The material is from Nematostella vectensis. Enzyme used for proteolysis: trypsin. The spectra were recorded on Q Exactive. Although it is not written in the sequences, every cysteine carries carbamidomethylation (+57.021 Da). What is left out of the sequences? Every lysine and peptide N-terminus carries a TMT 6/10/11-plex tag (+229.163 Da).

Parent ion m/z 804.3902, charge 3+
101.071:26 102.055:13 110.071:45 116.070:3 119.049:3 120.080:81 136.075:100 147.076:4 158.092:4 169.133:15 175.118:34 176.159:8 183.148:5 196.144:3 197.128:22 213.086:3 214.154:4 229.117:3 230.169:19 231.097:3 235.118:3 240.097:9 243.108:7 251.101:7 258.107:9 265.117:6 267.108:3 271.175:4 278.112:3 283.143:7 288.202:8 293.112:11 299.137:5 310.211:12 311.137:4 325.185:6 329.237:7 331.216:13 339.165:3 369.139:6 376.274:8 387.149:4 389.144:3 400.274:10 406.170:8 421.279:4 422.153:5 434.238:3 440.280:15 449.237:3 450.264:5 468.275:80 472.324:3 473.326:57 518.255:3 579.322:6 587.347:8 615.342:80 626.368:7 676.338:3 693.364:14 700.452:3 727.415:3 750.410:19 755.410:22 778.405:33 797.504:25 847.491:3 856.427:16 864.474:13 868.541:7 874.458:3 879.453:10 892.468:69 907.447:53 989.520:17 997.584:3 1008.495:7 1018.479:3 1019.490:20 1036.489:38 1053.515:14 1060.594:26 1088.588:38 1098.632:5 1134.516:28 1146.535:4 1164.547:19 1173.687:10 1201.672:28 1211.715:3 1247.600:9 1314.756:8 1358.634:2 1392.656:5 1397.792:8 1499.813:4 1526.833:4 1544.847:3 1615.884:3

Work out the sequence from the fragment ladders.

Converting the precursor at m/z 804.3902 (3+) to neutral mass gives 2410.149 Da.

The y series goes from the C-terminus, and its starting value is water plus a proton (19.018):
y1 175.118: +156.100 = R
y2 288.202: +113.084 = L/I
y4 579.322: +291.120 = a gap that fits Q + Y (order open)
y5 693.364: +114.042 = N
y6 856.427: +163.063 = Y
y7 1019.490: +163.063 = Y
y8 1134.516: +115.026 = D
y9 1247.600: +113.084 = L/I
The last y ion falls 1163.56 short of MH+, which corresponds to an unread stretch

Start at 1.007 (a proton) and follow the b series from the N-terminus:
b1 331.216: +330.209 = T with the terminal +229.16
b2 468.275: +137.059 = H
b3 615.342: +147.067 = F
b4 778.405: +163.063 = Y
b5 907.447: +129.042 = E
b6 1036.489: +129.042 = E
b7 1164.547: +128.058 = Q
b9 1392.656: +228.109 = a gap that fits D + L/I, or E + V, or M + P (order open)

Combined: THFYEEQLDYYN[291.120]LR. These steps give only the mass of each gap. L is written for L/I.

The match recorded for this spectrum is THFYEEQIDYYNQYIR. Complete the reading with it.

291.120 Da is QY, whose residues add up to 291.122.
Whole peptide: calculated 2410.143 Da, measured 2410.149.

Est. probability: 0.99
Fragment ions: 175.118: y1+, 288.202: y2+, 579.322: y4+, 693.364: y5+, 856.427: y6+, 1019.490: y7+, 1134.516: y8+, 1247.600: y9+, 331.216: b1+, 468.275: b2+, 615.342: b3+, 778.405: b4+, 907.447: b5+, 1036.489: b6+, 1164.547: b7+, 1392.656: b9+, 158.092: y1-NH3+, 271.175: y2-NH3+, 434.238: y3-NH3+, 676.338: y5-NH3+, 1358.634: y10-NH3+, 450.264: b2-H2O+, 1018.479: b6-H2O+, 1146.535: b7-H2O+, 440.280: a2+, 587.347: a3+, 750.410: a4+, 879.453: a5+, 1008.495: a6+, 229.117: int(ID), 240.097: int(EQ-H2O), 243.108: int(NQ), 258.107: int(EQ), 265.117: int(YE-CO), 278.112: int(YN), 283.143: int(FY-CO), 293.112: int(YE), 311.137: int(FY), 369.139: int(EEQ-H2O), 387.149: int(EEQ), 406.170: int(YNQ), 422.153: int(YEE), 101.071: Q immonium, 102.055: E immonium, 110.071: H immonium, 120.080: F immonium, 136.075: Y immonium, 230.169: whole tag